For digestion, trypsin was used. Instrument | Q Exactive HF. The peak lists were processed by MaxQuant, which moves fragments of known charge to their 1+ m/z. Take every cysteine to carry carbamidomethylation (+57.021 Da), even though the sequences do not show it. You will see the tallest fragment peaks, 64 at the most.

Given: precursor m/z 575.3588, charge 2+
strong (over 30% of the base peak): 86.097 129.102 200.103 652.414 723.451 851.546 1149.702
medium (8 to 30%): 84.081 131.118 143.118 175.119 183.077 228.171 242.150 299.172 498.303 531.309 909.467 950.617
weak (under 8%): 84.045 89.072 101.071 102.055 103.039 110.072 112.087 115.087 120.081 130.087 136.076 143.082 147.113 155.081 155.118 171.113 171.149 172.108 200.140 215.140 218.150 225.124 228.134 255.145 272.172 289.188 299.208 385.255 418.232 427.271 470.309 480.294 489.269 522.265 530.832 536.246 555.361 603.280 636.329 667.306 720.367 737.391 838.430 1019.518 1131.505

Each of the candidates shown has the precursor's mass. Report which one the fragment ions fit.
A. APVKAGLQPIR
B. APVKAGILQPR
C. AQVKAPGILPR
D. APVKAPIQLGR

C, peptide AQVKAPGILPR. Series b and y, matched ions: 2 for A, 2 for B, 12 for C and 1 for D.

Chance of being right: 0.99
Fragment ions:
m/z 84.045: immonium Q-NH3
m/z 84.081: immonium K-NH3
m/z 86.097: immonium L/I
m/z 101.071: immonium Q
m/z 112.087: immonium R-NH3
m/z 143.118: internal-GI-CO
m/z 155.081: internal-PG
m/z 171.113: internal-GI
m/z 172.108: a2
m/z 175.119: y1
m/z 183.077: b2-NH3
m/z 200.103: b2
m/z 200.140: internal-KA
m/z 228.134: internal-QV
m/z 228.171: internal-VK
m/z 255.145: y2-NH3
m/z 272.172: y2
m/z 299.172: b3
m/z 299.208: internal-VKA
m/z 385.255: y3
m/z 427.271: b4
m/z 470.309: a5
m/z 480.294: b5-H2O
m/z 498.303: b5
m/z 555.361: y5
m/z 652.414: y6
m/z 723.451: y7
m/z 851.546: y8
m/z 950.617: y9